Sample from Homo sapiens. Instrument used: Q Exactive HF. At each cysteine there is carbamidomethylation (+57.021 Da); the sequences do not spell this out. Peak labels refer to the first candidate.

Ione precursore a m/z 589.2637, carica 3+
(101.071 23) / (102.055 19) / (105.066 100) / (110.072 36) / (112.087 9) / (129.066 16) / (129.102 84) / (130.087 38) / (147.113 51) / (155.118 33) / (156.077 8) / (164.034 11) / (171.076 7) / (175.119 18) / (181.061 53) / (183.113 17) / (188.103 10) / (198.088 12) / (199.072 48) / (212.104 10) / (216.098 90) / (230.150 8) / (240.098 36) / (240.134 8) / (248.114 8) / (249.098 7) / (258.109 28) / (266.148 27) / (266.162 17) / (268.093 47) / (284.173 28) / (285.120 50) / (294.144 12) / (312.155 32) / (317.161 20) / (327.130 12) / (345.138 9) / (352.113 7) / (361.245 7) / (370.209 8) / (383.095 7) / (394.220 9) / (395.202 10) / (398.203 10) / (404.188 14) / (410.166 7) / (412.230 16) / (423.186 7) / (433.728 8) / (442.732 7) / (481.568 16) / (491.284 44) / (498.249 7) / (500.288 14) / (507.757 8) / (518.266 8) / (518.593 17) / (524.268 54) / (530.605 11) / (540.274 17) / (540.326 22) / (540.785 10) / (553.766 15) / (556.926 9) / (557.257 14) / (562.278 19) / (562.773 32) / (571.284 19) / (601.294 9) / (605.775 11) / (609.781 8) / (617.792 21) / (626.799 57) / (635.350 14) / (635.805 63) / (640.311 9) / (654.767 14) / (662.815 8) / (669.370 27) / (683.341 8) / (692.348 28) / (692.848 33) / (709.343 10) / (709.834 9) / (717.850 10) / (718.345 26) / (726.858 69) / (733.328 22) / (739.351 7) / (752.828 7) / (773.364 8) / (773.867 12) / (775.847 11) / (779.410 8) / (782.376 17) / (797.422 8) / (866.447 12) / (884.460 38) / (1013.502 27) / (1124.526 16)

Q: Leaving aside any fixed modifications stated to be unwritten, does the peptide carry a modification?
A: Yes. The peptide carries the following: phosphorylation on S3.

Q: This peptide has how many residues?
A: The peptide has 14 residues.

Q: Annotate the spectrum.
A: imm. Q at 101.07 | imm. E at 102.06 | imm. H at 110.07 | y1-H2O at 129.10 | y1-NH3 at 130.09 | y1 at 147.11 | a2 at 188.10 | b2-H2O at 198.09 | b2-NH3 at 199.07 | b2 at 216.10 | internal EQ-H2O at 240.10 | internal EQ at 258.11 | y2-H2O at 266.16 | y2 at 284.17 | b3-H3PO4 at 285.12 | internal QES-H2O at 327.13 | internal QES at 345.14 | b3 at 383.10 | y3-H2O at 394.22 | y3-NH3 at 395.20 | b4-H3PO4 at 398.20 | y3 at 412.23 | y7-H2O(2+) at 433.73 | y7(2+) at 442.73 | y8-H2O(2+) at 498.25 | y4 at 540.33 | y9-H2O(2+) at 562.28 | y9-NH3(2+) at 562.77 | y9(2+) at 571.28 | y10-H2O(2+) at 626.80 | y10(2+) at 635.81 | y5 at 669.37 | y11-H2O(2+) at 683.34 | y11(2+) at 692.35 | y11(2+)+i at 692.85 | y12-H3PO4(2+) at 726.86 | y12(2+) at 775.85 | y6-H2O at 779.41 | y6 at 797.42 | y7-H2O at 866.45 | y7 at 884.46 | y8 at 1013.50 | y9-NH3 at 1124.53

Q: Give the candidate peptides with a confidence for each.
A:
* SQS(ph)IEQESQEKQHK, 0.99

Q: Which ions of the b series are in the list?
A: b2 and b3.

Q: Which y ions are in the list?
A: y1, y2, y3, y4, y5, y6, y7, y8, y9, y10, y11 and y12.

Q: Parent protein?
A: Pre-mRNA-splicing factor 38B (PRPF38B, Q5VTL8), residues 527 to 540.